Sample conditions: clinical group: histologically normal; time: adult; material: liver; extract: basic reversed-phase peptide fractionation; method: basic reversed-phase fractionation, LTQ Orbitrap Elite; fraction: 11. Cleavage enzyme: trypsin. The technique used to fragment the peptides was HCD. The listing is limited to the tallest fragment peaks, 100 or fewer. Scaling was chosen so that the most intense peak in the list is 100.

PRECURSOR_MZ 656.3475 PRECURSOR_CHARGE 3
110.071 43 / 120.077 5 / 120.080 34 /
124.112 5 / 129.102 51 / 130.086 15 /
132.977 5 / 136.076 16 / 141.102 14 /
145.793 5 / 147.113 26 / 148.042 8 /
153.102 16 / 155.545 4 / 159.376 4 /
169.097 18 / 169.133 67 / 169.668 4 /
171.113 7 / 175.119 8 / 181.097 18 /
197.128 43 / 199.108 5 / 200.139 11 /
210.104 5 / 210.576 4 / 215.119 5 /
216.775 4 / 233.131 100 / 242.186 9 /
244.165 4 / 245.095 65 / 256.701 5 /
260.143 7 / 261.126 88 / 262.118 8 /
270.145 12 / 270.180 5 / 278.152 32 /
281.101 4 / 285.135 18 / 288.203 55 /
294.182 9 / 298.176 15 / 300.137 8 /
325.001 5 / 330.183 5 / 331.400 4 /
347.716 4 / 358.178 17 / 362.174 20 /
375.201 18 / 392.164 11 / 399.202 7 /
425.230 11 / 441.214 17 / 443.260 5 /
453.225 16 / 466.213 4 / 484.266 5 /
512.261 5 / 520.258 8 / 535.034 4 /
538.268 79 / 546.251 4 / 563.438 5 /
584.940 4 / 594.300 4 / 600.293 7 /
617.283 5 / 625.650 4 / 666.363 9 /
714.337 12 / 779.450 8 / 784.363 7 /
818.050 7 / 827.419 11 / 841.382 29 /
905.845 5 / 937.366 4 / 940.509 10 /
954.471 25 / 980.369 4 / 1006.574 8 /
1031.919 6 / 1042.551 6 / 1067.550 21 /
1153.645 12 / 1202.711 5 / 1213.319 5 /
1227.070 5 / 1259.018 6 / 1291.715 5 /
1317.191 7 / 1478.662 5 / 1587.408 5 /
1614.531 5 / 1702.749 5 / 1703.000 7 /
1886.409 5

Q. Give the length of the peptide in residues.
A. 16 residues.

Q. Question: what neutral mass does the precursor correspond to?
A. 1966.021 Da, obtained as 3 × (m/z − 1.00728).

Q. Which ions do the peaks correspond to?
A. 147.113 = y1, 278.152 = y2, 441.214 = y3, 538.268 = y4, 666.363 = y5, 779.450 = y6, 1006.574 = y8, 1153.645 = y9, 261.126 = b2, 362.174 = b3, 129.102 = y1-H2O, 130.086 = y1-NH3, 260.143 = y2-H2O, 520.258 = y4-H2O, 197.128 = b2-CH4SO, 298.176 = b3-CH4SO, 233.131 = a2, 270.145 = int TPA, 375.201 = int FNI, 392.164 = int PYM, 453.225 = int PAFH, 512.261 = int HFNI, 600.293 = int PAFHF, 714.337 = int PAFHFN, 110.071 = immonium H, 120.080 = immonium F, 136.076 = immonium Y

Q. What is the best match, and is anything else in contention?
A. M[Oxidation]LTPAFHFNILKPYMK 99%